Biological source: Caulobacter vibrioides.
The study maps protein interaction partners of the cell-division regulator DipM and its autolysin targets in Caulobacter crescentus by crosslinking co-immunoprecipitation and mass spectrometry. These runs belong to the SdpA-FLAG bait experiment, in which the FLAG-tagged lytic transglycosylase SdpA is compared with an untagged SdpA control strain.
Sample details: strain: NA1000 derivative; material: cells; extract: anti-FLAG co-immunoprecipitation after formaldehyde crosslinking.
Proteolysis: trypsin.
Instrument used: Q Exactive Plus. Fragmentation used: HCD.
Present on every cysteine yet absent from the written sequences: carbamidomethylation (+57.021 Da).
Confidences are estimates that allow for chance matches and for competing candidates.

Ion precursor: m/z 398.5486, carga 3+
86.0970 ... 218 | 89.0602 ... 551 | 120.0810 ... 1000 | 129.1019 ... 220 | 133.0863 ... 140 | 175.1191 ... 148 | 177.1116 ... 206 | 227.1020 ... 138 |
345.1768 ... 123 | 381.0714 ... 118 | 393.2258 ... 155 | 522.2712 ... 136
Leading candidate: GKPEIFEAFR
Probability: 90%
Elemental formula: C56H84N14O15
Calculated monoisotopic mass: 1192.6241 Da
Source protein: Multifunctional fatty acid oxidation complex subunit alpha FadJ (fadJ, A0A0H3CEI3)
Position in protein: 219-228
Taxon: Caulobacter vibrioides
Residues the ladder does not order: G1-F6, A8-F9
Identified fragments: 86.10 (L/I immonium); 120.08 (F immonium); 133.09 (b(3)-H2O++); 175.12 (y(1)); 227.10 (int(PE)); 393.23 (y(3)); 522.27 (y(4))